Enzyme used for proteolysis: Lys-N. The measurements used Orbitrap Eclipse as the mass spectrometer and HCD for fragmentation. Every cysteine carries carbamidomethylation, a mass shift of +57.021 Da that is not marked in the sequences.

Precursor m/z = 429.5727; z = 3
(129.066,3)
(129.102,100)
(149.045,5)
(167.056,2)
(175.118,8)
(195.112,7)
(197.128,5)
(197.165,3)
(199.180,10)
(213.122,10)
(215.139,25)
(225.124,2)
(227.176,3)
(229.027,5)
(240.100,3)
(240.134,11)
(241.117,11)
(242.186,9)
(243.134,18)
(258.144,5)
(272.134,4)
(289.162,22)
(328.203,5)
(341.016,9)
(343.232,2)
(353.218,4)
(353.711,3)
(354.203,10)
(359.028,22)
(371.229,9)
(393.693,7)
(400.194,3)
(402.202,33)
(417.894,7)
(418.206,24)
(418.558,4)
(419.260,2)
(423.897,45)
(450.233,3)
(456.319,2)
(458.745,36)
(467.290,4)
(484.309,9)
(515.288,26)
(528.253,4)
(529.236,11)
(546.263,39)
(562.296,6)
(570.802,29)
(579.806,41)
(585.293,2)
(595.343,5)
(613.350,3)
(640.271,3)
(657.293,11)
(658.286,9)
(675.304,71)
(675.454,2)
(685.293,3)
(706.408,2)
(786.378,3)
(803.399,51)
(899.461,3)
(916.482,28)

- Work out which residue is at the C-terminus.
  That is arginine (R).

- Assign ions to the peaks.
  {"675.304": "y5", "803.399": "y6", "423.897": "precursor-NH3^3+", "579.806": "y9^2+", "546.263": "y4", "458.745": "y7^2+", "402.202": "y6^2+", "570.802": "y9-H2O^2+", "916.482": "y7", "515.288": "y8^2+", "215.139": "int(EI-CO)", "418.206": "y3", "289.162": "y2", "243.134": "int(EI)", "240.134": "b2-H2O", "529.236": "y4-NH3", "241.117": "b2-NH3", "657.293": "y5-H2O", "199.180": "int(IL-CO)", "354.203": "b3-NH3", "484.309": "b4", "242.186": "int(LK)", "371.229": "b3", "175.118": "y1", "393.693": "y6-NH3^2+", "258.144": "b2", "467.290": "b4-NH3", "272.134": "y2-NH3", "528.253": "y4-H2O", "353.218": "b3-H2O", "450.233": "y7-NH3^2+", "899.461": "y7-NH3", "786.378": "y6-NH3", "400.194": "y3-H2O", "227.176": "int(IL)", "343.232": "a3", "225.124": "int(EI-H2O)", "456.319": "a4"}

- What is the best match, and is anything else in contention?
  KEILKEQENR (99%)

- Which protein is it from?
  Parkinson disease protein 7 (PARK7, Q99497), residues 89 to 98.

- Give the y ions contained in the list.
  y1, y2, y3, y4, y5, y6, y7, y8 and y9.

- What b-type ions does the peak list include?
  b2, b3 and b4.

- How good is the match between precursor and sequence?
  The deviation from the calculated m/z of 429.5736 is -2.1 ppm.